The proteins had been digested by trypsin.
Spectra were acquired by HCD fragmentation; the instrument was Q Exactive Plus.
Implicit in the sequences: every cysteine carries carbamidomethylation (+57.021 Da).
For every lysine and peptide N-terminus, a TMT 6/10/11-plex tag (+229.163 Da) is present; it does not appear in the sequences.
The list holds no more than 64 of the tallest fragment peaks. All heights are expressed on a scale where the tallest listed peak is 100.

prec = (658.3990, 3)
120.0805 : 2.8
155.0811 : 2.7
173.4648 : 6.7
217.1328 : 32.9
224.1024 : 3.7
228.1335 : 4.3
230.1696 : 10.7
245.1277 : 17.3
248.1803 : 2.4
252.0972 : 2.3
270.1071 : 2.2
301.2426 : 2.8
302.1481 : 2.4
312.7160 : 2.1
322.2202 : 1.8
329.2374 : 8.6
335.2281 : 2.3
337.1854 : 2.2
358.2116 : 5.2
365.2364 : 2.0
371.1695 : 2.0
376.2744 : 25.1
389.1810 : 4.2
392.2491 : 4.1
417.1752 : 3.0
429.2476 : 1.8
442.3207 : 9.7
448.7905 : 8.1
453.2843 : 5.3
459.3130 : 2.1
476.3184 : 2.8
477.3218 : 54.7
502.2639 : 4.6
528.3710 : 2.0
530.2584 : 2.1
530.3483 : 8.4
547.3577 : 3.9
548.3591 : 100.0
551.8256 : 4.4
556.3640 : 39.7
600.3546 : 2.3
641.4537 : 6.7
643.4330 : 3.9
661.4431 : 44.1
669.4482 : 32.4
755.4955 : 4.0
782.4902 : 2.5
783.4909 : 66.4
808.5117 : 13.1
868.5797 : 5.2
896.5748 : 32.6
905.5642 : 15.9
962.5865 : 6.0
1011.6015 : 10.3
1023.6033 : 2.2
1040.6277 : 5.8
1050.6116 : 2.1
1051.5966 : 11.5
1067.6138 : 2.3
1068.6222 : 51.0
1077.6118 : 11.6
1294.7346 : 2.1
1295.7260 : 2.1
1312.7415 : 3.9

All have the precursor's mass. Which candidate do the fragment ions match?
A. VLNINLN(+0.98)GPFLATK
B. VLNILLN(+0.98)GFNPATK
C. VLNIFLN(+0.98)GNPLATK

Option A: VLNINLN(+0.98)GPFLATK. Totals of matched b and y ions: 18 for A, 7 for B and 9 for C.

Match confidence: 99%
Fragment ions: 120.0805: F immonium | 155.0811: int(GP) | 217.1328: int(PF-CO) | 228.1335: int(LN) | 230.1696: whole tag | 245.1277: int(PF) | 270.1071: int(N(+0.98)GP) | 301.2426: a1 | 302.1481: int(GPF) | 322.2202: y4-H2O 2+ | 329.2374: b1 | 358.2116: int(PFL) | 376.2744: y1 | 417.1752: int(N(+0.98)GPF) | 429.2476: int(PFLA) | 442.3207: b2 | 453.2843: y6 2+ | 459.3130: y2-H2O | 477.3218: y2 | 528.3710: a3 | 530.3483: y3-H2O | 548.3591: y3 | 556.3640: b3 | 641.4537: a4 | 643.4330: y4-H2O | 661.4431: y4 | 669.4482: b4 | 755.4955: a5 | 783.4909: b5 | 808.5117: y5 | 868.5797: a6 | 896.5748: b6 | 905.5642: y6 | 962.5865: y7 | 1011.6015: b7 | 1040.6277: a8 | 1050.6116: b8-H2O | 1051.5966: b8-NH3 | 1068.6222: b8 | 1077.6118: y8 | 1294.7346: b10-H2O | 1295.7260: b10-NH3 | 1312.7415: b10